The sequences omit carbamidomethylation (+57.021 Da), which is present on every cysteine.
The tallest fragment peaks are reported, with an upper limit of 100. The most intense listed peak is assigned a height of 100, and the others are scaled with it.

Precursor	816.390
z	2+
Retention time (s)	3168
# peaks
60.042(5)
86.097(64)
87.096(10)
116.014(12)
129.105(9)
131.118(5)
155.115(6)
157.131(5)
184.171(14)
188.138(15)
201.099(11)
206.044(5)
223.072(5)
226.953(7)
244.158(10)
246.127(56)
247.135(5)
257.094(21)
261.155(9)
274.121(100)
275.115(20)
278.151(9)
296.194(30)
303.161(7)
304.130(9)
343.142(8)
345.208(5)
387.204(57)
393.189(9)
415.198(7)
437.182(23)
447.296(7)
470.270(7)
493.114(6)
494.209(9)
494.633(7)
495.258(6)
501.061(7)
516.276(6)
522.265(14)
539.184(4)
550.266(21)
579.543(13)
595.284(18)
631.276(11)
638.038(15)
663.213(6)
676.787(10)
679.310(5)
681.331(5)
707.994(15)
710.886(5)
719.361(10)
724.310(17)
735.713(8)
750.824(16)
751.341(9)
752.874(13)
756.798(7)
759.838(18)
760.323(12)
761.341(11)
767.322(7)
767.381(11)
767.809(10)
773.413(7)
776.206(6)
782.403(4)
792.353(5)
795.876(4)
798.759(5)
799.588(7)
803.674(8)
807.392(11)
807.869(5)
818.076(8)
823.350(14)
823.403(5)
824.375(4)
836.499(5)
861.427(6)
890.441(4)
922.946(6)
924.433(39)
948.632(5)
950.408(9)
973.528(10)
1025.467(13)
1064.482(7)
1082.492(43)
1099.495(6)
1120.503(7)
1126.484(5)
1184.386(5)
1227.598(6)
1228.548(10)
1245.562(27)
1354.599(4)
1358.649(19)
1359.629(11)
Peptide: ICLYGTTVETTDMK
Conf.: confident
Other possibilities: none found
Molecular formula: C69H114N16O25S2
Calculated monoisotopic mass: 1630.7582 Da
Cleavages seen: 10 of 13
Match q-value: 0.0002
Protein: PITH domain-containing protein (L484_024592, W9S6X8)
Precursor neutral mass: 1630.765 Da
Residues whose order the peaks leave open: T10-D12, M13-K14
Peak identities: 274.12 (b2) | 86.10 (imm L/I) | 387.20 (b3) | 246.13 (a2) | 1082.49 (y10) | 924.43 (y8) | 1245.56 (y11) | 437.18 (internal CLY) | 550.27 (b4) | 1358.65 (y12) | 595.28 (y5) | 759.84 (y13++) | 724.31 (y6) | 750.82 (y13-H2O++) | 1025.47 (y9) | 807.39 (prec-H2O++) | 1228.55 (y11-NH3) | 278.15 (y2) | 751.34 (y13-NH3++) | 1064.48 (y10-H2O) | 823.40 (y7) | 807.87 (prec-NH3++) | 1354.60 (b12) | 890.44 (b8-H2O)

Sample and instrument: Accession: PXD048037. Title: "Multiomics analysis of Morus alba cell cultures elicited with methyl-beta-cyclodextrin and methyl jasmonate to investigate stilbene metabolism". Source species: Morus alba. Experimental condition: material: suspension culture cells; extract: total protein, phenol extraction, tryptic digest. Proteins were cut into peptides with trypsin. Acquisition details: instrument 6550 iFunnel Q-TOF LC/MS, fragmentation CID.